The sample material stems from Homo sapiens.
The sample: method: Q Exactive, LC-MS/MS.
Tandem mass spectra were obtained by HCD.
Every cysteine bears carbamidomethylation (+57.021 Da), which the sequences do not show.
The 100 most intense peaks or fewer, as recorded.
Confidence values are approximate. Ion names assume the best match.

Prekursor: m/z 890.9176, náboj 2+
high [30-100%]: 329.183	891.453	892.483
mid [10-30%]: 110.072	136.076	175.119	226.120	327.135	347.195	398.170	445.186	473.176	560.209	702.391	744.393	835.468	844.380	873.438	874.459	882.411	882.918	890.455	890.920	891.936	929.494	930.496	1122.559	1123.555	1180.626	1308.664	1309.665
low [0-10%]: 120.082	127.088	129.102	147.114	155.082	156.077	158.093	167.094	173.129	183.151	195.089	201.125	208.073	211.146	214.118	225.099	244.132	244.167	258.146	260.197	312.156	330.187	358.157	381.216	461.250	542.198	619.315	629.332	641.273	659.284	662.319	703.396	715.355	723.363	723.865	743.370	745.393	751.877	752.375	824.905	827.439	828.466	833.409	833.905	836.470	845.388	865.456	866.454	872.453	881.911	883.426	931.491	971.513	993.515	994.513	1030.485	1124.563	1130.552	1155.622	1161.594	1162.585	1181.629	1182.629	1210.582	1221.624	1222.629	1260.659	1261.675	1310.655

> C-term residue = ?
Residue: arginine (R).

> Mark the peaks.
175.119: y1 +R, 461.250: y5, 702.391: y8 +GAL, 865.456: y9 +Y, 993.515: y10 +Q, 1122.559: y11 +E, 1221.624: y12 +V, 1308.664: y13 +S, 723.363: y14++ +H, 751.877: y15++ +G, 833.409: y16++ +Y, 473.176: b4, 560.209: b5 +S, 659.284: b6 +V, 158.093: y1-NH3, 743.370: y15-NH3++, 824.905: y16-NH3++, 542.198: b5-H2O, 641.273: b6-H2O, 445.186: a4, 881.911: precursor-H2O++, 882.411: precursor-NH3++, 890.920: precursor++, 329.183: LGGT internal, 110.072: imm. H, 136.076: imm. Y, 330.187: LGGT internal 13C, 703.396: y8 13C, 723.865: y14++ 13C, 882.918: precursor-NH3++ 13C, 883.426: precursor-NH3++ 13C2, 994.513: y10 13C, 1123.555: y11 13C, 1124.563: y11 13C2, 1222.629: y12 13C, 1309.665: y13 13C

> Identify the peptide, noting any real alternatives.
DYGHSVEQYGALGGTAR
Estimated probability: 99%